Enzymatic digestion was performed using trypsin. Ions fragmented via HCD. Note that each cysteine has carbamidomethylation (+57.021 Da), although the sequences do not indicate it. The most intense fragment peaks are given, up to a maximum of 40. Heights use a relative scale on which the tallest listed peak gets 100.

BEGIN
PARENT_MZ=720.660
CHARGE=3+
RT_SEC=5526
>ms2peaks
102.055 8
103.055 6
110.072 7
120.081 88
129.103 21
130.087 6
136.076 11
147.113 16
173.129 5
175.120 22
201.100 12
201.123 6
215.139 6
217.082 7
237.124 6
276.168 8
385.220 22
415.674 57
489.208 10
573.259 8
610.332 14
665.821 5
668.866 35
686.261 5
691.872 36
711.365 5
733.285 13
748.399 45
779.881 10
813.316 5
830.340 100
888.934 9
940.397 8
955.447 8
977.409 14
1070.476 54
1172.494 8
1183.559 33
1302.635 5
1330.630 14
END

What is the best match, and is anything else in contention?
{"RVEPQTEDDLFPCTCHR": "99%"}

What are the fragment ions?
  175.120 y1
  573.259 y4
  733.285 y5
  830.340 y6
  415.674 y6^2+
  977.409 y7
  489.208 y7^2+
  385.220 b3
  610.332 b5
  955.447 b8
  1070.476 b9
  1183.559 b10
  1330.630 b11
  665.821 b11^2+
  813.316 y6-NH3
  1302.635 a11
  686.261 PQTEDD internal
  102.055 imm(E)
  110.072 imm(H)
  120.081 imm(F)

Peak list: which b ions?
b3, b5, b8, b9, b10 and b11.

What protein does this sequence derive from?
Protein O-glucosyltransferase 2 (POGLUT2, Q6UW63), residues 479 to 495.